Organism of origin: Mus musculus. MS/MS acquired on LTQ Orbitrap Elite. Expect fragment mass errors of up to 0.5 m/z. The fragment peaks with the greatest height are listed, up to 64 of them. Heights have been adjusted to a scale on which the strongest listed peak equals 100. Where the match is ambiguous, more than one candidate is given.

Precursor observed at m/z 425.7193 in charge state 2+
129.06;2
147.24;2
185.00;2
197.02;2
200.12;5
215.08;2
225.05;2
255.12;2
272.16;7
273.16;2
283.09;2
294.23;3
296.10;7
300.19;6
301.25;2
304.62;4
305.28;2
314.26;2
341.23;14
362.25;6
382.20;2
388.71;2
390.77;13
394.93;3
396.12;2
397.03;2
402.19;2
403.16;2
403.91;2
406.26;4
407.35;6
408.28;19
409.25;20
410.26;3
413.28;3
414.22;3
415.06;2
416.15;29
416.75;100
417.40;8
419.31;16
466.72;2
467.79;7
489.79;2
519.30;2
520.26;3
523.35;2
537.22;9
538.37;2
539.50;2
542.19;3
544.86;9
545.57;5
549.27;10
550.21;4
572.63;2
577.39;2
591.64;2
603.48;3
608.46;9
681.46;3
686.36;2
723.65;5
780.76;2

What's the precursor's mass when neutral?
849.424 Da, the result of (m/z minus 1.00728) times 2.

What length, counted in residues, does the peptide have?
7 amino acid residues.

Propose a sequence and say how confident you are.
EIAQDFK, 85%

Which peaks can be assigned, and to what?
225.05: b2-H2O+; 294.23: y2+; 296.10: b3-H2O+; 409.25: y3+; 410.26: y3+ isotope; 416.75: p-H2O++; 519.30: y4-H2O+; 520.26: y4-NH3+; 537.22: y4+; 538.37: y4+ isotope; 608.46: y5+